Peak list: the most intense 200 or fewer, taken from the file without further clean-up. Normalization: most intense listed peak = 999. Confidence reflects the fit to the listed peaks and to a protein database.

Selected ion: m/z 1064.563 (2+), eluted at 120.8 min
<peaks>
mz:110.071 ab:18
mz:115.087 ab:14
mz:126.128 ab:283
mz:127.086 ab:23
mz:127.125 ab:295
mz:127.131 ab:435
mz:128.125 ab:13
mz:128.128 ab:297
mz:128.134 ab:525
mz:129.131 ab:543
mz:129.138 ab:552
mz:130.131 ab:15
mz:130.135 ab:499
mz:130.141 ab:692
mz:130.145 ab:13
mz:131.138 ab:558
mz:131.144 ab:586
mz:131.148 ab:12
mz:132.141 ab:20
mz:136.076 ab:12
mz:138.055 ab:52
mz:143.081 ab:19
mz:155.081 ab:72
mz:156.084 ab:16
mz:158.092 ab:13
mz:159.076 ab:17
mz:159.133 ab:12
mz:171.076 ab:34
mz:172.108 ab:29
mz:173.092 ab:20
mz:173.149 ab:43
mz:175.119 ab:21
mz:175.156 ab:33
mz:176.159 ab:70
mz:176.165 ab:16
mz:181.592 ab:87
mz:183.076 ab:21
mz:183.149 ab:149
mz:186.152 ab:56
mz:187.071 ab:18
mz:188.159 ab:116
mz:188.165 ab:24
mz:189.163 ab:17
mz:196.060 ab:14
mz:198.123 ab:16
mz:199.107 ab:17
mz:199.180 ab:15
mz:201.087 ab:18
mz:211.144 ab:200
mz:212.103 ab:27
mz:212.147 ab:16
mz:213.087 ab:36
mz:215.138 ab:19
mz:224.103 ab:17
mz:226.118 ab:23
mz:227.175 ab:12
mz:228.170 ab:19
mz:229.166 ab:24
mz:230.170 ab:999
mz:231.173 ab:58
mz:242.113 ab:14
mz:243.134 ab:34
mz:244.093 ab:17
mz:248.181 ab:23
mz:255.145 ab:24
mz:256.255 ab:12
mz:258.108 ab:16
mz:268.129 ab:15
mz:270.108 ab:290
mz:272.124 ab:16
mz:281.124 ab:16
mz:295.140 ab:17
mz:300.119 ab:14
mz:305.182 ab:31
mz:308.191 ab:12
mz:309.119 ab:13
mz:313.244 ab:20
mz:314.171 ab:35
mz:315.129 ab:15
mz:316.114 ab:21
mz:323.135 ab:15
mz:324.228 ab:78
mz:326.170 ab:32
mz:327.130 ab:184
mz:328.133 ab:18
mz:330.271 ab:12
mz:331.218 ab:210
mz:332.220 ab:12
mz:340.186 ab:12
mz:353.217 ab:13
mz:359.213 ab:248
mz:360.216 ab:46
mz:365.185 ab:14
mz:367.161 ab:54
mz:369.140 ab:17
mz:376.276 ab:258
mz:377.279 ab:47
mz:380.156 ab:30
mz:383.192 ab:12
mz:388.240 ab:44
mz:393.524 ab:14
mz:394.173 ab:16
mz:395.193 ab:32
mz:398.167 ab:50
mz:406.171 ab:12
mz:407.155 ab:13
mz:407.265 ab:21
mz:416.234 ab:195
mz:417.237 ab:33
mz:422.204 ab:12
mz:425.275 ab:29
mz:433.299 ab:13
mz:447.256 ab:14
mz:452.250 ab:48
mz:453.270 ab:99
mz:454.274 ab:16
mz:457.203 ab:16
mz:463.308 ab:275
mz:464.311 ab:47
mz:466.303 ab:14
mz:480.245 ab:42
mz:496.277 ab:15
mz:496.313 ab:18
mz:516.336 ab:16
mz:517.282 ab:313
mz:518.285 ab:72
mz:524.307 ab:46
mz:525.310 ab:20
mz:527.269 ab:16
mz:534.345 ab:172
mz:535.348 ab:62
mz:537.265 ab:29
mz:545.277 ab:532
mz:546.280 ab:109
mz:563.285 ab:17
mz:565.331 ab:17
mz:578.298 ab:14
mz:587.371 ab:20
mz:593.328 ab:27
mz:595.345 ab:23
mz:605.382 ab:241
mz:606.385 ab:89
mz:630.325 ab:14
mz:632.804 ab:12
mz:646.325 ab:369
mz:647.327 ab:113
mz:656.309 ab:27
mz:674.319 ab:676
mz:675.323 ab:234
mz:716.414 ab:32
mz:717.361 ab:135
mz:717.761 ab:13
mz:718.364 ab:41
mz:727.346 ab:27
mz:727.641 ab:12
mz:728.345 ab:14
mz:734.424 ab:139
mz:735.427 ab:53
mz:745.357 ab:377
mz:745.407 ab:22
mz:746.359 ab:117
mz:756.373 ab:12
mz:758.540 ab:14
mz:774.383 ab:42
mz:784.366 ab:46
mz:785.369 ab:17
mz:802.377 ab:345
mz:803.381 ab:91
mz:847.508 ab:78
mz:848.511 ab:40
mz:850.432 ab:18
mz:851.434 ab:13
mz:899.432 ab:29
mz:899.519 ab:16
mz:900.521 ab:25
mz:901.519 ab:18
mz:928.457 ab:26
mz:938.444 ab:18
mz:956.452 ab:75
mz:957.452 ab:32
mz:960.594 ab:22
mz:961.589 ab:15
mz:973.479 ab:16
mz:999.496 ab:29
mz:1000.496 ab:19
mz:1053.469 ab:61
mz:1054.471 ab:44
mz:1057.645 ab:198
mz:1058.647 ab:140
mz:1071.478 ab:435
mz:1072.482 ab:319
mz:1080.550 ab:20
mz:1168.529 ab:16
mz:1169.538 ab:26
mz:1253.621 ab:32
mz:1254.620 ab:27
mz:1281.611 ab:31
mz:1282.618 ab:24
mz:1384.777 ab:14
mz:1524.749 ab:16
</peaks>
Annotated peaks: 376.276 (y1 +K[TMT6plex]), 463.308 (y2 +S), 534.345 (y3 +A), 605.382 (y4 +A), 734.424 (y5 +E), 847.508 (y6 +L), 960.594 (y7 +L), 1057.645 (y8 +P), 359.213 (b1 +[TMT6plex]-E), 416.234 (b2 +G), 545.277 (b3 +E), 674.319 (b4 +E), 745.357 (b5 +A), 802.377 (b6 +G), 899.432 (b7 +P), 956.452 (b8 +G), 1071.478 (b9 +D), 1168.529 (b10 +P), 1281.611 (b11 +L), 516.336 (y3-H2O), 587.371 (y4-H2O), 716.414 (y5-H2O), 527.269 (b3-H2O), 656.309 (b4-H2O), 727.346 (b5-H2O), 784.366 (b6-H2O), 938.444 (b8-H2O), 1053.469 (b9-H2O), 331.218 (a1), 388.240 (a2), 517.282 (a3), 646.325 (a4), 717.361 (a5), 774.383 (a6), 928.457 (a8), 1253.621 (a11), 115.087 (internal-AA-CO), 127.086 (internal-GP-CO), 143.081 (internal-AA), 155.081 (internal-GP), 159.076 (internal-AS), 173.092 (internal-EA-CO), 183.076 (internal-EA-H2O), 183.149 (internal-PL-CO), 187.071 (internal-GE), 199.180 (internal-LL-CO), 201.087 (internal-EA), 211.144 (internal-PL), 212.103 (internal-GPG), 213.087 (internal-DP), 215.138 (internal-LE-CO), 226.118 (internal-AGP), 227.175 (internal-LL), 243.134 (internal-LE), 258.108 (internal-EAG), 270.108 (internal-PGD), 272.124 (internal-EAA), 314.171 (internal-LEA), 316.114 (internal-GEE), 324.228 (internal-PLL), 326.170 (internal-DPL), 327.130 (internal-GPGD), 367.161 (internal-PGDP), 383.192 (internal-GDPL), 453.270 (internal-PLLE), 480.245 (internal-PGDPL), 524.307 (internal-PLLEA), 593.328 (internal-PGDPLL), 595.345 (internal-PLLEAA), 230.170 (cleaved tag), 126.128 (tag reporter), 127.125 (tag reporter), 127.131 (tag reporter), 128.125 (tag reporter), 128.128 (tag reporter), 128.134 (tag reporter), 129.131 (tag reporter), 129.138 (tag reporter), 130.131 (tag reporter), 130.135 (tag reporter), 130.141 (tag reporter), 130.145 (tag reporter), 131.138 (tag reporter), 131.144 (tag reporter), 131.148 (tag reporter), 132.141 (tag reporter iso1), 156.084 (internal-GP iso1), 212.147 (internal-PL iso1), 231.173 (cleaved tag iso1), 328.133 (internal-GPGD iso1), 332.220 (a1 iso1), 360.216 (b1 iso1), 377.279 (y1 iso1), 417.237 (b2 iso1), 454.274 (internal-PLLE iso1), 464.311 (y2 iso1), 518.285 (a3 iso1), 525.310 (internal-PLLEA iso1), 535.348 (y3 iso1), 546.280 (b3 iso1), 606.385 (y4 iso1), 647.327 (a4 iso1), 675.323 (b4 iso1), 718.364 (a5 iso1), 728.345 (b5-H2O iso1), 735.427 (y5 iso1), 746.359 (b5 iso1), 785.369 (b6-H2O iso1), 803.381 (b6 iso1), 848.511 (y6 iso1), 957.452 (b8 iso1), 1054.471 (b9-H2O iso1), 1058.647 (y8 iso1), 1072.482 (b9 iso1), 1254.620 (a11 iso1), 1282.618 (b11 iso1)
Possible identities:
1. [TMT6plex]-EGEEAGPGDPLLEAASK[TMT6plex] (confident, 99%)
Chemical formula: C86[13C]8H152N20[15N]2O33
Explained intensity: 89%
Bonds covered: 16 of 16
Order not fixed by the main ion series: none

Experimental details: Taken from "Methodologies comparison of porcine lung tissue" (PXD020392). Species: Sus scrofa domesticus. Sample details: material: lung tissue; tmt mix: control and hydrogen sulfide inhalation lung samples; fraction: fraction 4. Proteins were subjected to digestion with trypsin. Tandem mass spectra were obtained on Orbitrap Fusion Lumos by means of HCD fragmentation.